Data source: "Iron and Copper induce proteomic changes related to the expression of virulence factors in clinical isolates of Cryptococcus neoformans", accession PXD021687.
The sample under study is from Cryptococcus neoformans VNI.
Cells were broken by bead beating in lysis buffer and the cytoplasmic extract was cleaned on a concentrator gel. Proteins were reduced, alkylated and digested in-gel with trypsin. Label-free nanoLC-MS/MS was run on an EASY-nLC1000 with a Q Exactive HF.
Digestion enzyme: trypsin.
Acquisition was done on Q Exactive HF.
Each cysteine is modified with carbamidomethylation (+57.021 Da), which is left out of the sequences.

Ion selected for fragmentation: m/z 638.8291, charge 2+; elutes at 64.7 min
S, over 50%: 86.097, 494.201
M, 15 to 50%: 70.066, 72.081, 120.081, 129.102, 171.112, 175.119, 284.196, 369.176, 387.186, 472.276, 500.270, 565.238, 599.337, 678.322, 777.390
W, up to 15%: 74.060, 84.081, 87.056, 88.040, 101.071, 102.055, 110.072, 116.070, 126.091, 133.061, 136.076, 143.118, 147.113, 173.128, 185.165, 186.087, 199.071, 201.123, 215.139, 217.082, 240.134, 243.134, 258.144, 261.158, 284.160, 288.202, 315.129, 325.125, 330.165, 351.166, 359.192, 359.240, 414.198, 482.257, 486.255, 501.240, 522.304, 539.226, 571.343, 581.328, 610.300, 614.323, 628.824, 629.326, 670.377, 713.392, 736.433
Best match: LGSEIVLAGM[Oxidation]DR
Reliability: 99%
Precursor error: -4.4 ppm
Matched intensity: 66%
Bonds covered: 8 of 11
From protein: Pre-mRNA-processing factor 19 (CNAG_01733, J9W1J2)
Protein's organism: Cryptococcus neoformans
Measured neutral mass: 1275.644 Da
Residues whose order the peaks leave open: L1-G2, G9-D11
Explained peaks: {"imm V": 72.081, "imm L/I": 86.097, "imm D": 88.040, "imm E": 102.055, "a(2)": 143.118, "b(2)": 171.112, "y(1)": 175.119, "internal-SE-H2O": 199.071, "internal-EI-CO": 215.139, "internal-SE": 217.082, "b(3)-H2O": 240.134, "internal-EI": 243.134, "b(3)": 258.144, "internal-VLA": 284.196, "internal-SEI": 330.165, "a(4)": 359.192, "b(4)-H2O": 369.176, "b(4)": 387.186, "a(5)": 472.276, "b(5)-H2O": 482.257, "y(4)": 494.201, "b(5)": 500.270, "y(5)-CH4SO": 501.240, "y(5)": 565.238, "a(6)": 571.343, "b(6)-H2O": 581.328, "b(6)": 599.337, "y(6)-CH4SO": 614.323, "y(6)": 678.322, "y(7)-CH4SO": 713.392, "y(7)": 777.390}